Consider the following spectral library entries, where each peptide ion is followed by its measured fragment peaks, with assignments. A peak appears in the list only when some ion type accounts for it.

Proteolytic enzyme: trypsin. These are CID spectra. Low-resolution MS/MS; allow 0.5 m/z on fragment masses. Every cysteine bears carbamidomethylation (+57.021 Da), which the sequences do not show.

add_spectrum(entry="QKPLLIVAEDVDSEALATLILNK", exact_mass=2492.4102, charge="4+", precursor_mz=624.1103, mass_to_charge=[396.90, 432.34, 486.99, 488.16, 496.78, 595.04, 600.23, 804.89, 851.61, 900.95], rel_int=[226, 393, 1000, 286, 261, 312, 316, 319, 556, 245], assignment=["b7++", "b8++", "y4", "y4 M+1", "b9++", "b11-H2O++", "y5", "b15++", "y16++", "y17++"])
How sure: 0.99

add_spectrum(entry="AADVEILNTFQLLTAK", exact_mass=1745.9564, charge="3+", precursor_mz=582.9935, mass_to_charge=[319.11, 432.20, 461.16, 518.68, 537.57, 545.26, 574.90, 576.90, 599.07, 600.21, 631.47, 658.40, 673.21, 695.74, 712.10, 715.24, 765.21, 802.81, 820.26], rel_int=[565, 129, 93, 350, 190, 166, 599, 1000, 335, 148, 193, 483, 394, 177, 182, 779, 87, 232, 101], assignment=["y3", "y4", "y8++", "y9++", "b10++", "y5", "y10++", "precursor-H2O+++", "b6", "b6 M+1", "y11++", "b12++", "y6", "y12++", "b7", "b13++", "b14++", "y14++", "y7"])
How sure: 0.99